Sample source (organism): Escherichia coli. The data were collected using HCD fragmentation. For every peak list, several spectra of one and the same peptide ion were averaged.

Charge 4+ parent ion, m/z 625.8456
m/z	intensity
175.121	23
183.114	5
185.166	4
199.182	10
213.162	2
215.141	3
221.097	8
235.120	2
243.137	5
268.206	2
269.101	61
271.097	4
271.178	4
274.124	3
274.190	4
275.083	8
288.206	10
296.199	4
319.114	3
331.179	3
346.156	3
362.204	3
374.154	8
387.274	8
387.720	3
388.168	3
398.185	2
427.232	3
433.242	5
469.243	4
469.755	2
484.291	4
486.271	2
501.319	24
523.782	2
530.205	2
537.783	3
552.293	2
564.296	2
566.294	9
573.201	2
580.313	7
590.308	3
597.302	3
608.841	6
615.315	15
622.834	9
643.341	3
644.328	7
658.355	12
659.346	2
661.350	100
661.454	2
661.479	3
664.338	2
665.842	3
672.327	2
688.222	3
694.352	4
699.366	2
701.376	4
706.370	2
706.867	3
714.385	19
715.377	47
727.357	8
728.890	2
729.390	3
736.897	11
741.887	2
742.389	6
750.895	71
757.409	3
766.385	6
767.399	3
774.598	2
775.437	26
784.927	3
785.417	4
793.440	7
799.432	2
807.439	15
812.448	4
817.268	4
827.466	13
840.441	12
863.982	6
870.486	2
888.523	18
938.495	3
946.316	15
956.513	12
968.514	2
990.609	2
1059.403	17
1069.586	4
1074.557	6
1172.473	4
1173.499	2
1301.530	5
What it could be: {"LGS(+57.02)QFHIPHGLANALLIC(+57.02)NVIR": "very strong, 99%"}
Modifications: carbamidomethylation on S3 and carbamidomethylation on C18; Calculated mass: 2499.3533 Da; Cleavages seen: 15 of 21; Protein: Bifunctional aldehyde-alcohol dehydrogenase AdhE (adhE, P0A9Q7); Position in protein: 729-750; Residues whose order the peaks leave open: L1-H6, P8-H9
Ions assigned: 175.121: y1; 185.166: internal VI-CO; 213.162: internal VI; 235.120: internal PH; 271.178: y2-NH3; 274.124: internal IC(+57.02); 275.083: internal C(+57.02)N; 288.206: y2; 331.179: y5^2; 374.154: internal C(+57.02)NV; 387.274: y3; 387.720: y6^2; 388.168: internal IC(+57.02)N; 484.291: y4-NH3; 501.319: y4; 537.783: b9^2; 566.294: b10^2; 590.308: internal PHGLAN; 622.834: b11^2; 644.328: y5-NH3; 658.355: b12^2; 661.350: y5; 699.366: a6; 706.370: b13-H2O^2; 706.867: b13-NH3^2; 715.377: b13^2; 727.357: b6; 741.887: b14-H2O^2; 742.389: b14-NH3^2; 750.895: b14^2; 757.409: y6-NH3; 807.439: b15^2; 812.448: a7; 840.441: b7; 863.982: b16^2; 870.486: y7-NH3; 1074.557: b9